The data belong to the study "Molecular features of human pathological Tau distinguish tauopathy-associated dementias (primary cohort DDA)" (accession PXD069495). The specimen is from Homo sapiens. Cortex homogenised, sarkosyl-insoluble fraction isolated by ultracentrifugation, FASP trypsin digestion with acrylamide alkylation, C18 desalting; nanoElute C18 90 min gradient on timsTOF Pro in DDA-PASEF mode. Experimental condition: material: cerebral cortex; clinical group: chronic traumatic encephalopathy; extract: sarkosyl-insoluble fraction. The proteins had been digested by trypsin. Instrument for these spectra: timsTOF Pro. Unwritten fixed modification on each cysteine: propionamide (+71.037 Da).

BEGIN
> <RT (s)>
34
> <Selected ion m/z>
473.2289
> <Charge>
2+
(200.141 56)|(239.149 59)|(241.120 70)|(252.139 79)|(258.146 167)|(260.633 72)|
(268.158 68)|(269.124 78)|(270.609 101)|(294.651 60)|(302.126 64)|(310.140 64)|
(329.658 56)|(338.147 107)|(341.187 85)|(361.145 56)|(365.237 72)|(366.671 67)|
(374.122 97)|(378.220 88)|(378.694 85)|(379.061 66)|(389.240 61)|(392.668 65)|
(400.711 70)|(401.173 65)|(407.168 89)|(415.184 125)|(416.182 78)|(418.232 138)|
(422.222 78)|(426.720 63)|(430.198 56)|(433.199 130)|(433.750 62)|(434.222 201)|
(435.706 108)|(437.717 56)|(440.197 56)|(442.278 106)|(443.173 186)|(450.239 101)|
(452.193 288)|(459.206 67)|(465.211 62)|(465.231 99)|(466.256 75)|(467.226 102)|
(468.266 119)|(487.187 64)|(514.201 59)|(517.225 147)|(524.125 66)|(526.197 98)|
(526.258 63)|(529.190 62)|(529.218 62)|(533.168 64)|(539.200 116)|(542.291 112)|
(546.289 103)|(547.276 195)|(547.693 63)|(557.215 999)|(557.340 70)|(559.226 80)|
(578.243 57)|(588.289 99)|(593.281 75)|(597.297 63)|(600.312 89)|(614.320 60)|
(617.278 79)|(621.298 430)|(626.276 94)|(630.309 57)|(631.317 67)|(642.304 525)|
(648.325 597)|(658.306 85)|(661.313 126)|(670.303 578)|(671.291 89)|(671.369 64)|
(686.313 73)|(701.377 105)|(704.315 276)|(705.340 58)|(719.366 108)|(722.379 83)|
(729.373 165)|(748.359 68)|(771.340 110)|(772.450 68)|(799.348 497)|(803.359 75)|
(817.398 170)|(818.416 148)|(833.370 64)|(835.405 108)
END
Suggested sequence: no confident match
Precursor neutral mass: 944.443 Da